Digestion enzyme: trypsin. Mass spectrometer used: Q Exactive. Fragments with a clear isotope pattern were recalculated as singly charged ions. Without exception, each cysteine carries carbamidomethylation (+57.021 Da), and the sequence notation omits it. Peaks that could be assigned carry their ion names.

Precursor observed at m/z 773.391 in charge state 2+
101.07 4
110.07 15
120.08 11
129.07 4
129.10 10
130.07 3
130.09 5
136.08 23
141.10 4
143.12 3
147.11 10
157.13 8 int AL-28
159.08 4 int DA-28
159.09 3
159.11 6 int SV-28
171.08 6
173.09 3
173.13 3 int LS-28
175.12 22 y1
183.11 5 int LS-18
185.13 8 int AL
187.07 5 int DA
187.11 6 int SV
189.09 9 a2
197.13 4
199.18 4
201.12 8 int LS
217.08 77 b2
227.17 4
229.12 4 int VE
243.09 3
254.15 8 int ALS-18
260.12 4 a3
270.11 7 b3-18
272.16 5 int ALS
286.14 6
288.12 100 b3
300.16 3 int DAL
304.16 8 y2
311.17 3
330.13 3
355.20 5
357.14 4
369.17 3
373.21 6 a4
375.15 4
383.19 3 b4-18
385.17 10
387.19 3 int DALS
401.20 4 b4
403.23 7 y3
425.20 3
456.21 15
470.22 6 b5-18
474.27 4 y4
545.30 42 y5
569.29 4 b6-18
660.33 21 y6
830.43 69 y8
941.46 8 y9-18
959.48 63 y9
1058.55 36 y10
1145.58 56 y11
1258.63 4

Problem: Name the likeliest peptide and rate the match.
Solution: TDALSVEGLDAAVER, 99%

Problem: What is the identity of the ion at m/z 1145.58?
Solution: That's y11 at m/z 1145.58, in other words the last 11 residues (SVEGLDAAVER), charge 1+.